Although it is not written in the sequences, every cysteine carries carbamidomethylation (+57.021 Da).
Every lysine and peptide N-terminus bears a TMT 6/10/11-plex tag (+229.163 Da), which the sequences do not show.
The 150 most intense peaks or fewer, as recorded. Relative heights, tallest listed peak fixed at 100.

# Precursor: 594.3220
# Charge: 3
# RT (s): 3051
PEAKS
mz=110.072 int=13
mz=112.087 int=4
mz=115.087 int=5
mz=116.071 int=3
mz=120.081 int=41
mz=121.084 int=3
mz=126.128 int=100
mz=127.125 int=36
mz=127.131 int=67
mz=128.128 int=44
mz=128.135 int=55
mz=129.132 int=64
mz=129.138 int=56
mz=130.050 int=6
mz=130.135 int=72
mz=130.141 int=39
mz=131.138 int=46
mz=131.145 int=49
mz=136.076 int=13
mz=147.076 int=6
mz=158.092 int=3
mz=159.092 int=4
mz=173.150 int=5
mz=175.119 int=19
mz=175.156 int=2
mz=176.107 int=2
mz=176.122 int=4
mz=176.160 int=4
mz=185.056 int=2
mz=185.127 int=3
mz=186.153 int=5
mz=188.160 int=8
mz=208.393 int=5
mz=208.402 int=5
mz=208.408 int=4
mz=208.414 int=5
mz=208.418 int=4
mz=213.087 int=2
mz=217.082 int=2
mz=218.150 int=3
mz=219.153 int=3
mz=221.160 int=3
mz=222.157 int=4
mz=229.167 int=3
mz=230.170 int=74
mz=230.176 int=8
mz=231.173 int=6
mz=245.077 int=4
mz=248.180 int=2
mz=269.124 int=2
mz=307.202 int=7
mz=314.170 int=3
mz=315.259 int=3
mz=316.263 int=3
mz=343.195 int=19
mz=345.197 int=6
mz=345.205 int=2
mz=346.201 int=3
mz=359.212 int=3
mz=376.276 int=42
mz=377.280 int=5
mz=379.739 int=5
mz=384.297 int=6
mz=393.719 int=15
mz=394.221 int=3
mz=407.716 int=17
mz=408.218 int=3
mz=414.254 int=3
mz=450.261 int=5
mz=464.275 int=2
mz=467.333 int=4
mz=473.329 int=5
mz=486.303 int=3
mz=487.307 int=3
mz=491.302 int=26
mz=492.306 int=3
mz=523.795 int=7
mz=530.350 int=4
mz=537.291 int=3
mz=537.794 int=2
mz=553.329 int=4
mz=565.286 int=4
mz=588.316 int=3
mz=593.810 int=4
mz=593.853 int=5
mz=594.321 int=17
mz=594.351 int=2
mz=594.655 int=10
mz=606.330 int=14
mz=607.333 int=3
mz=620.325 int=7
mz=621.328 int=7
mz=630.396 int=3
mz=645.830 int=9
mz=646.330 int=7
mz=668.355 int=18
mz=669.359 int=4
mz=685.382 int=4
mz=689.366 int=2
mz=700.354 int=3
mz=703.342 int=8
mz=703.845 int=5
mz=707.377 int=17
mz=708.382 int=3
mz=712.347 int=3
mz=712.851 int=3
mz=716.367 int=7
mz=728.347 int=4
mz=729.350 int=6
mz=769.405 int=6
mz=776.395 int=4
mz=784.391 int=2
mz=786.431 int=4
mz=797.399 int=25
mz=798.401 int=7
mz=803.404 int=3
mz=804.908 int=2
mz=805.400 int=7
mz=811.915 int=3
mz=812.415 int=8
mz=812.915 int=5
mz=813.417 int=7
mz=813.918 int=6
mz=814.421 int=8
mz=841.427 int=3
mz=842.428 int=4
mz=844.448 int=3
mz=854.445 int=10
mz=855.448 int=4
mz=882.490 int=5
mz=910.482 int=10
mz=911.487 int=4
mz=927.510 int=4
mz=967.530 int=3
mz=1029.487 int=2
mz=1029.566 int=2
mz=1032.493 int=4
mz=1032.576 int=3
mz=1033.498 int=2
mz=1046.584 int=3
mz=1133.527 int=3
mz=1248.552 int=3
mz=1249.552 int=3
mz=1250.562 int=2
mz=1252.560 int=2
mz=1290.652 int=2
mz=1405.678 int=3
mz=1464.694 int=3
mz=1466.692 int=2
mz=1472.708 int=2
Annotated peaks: 112.087 -> immonium R-17, 120.081 -> immonium F, 121.084 -> immonium F isotope, 126.128 -> reporter ion, 127.125 -> reporter ion, 127.131 -> reporter ion, 128.128 -> reporter ion, 128.135 -> reporter ion, 129.132 -> reporter ion, 129.138 -> reporter ion, 130.135 -> reporter ion, 130.141 -> reporter ion, 131.138 -> reporter ion, 131.145 -> reporter ion, 230.170 -> whole tag, 231.173 -> whole tag isotope, 343.195 -> b4^2+, 376.276 -> y1, 377.280 -> y1 isotope, 407.716 -> b5^2+, 408.218 -> b5^2+ isotope, 414.254 -> b2, 491.302 -> y2, 492.306 -> y2 isotope, 553.329 -> b3-17, 588.316 -> b8^2+, 594.321 -> p^3+, 594.655 -> p^3+ isotope, 606.330 -> y3, 607.333 -> y3 isotope, 645.830 -> b9^2+, 646.330 -> b9^2+ isotope, 668.355 -> b4-17, 669.359 -> b4-17 isotope, 685.382 -> b4, 689.366 -> y4-18, 703.342 -> b10^2+, 703.845 -> b10^2+ isotope, 707.377 -> y4, 708.382 -> y4 isotope, 786.431 -> a5, 797.399 -> b5-17, 798.401 -> b5-17 isotope, 814.421 -> b5, 854.445 -> y5, 855.448 -> y5 isotope, 910.482 -> b6-17, 911.487 -> b6-17 isotope, 927.510 -> b6, 967.530 -> y6, 1290.652 -> b9, 1405.678 -> b10
Ranked matches:
* PSRDELFTDDK, probability 0.99
Modified residues: only the fixed ones
Molecular formula: C72[13C]8H127N17[15N]2O26
Matched intensity: 71%
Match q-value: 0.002
Organism: Homo sapiens
Observed mass: 1779.944 Da
Residues whose order the peaks leave open: P1-S2, R3-D4

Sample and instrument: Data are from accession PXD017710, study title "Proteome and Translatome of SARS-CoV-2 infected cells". The material is from Homo sapiens. Conditions of this sample: run type: fraction series; material: cells; fraction: 2. The proteins had been digested by trypsin. Instrument: Q Exactive HF, HCD.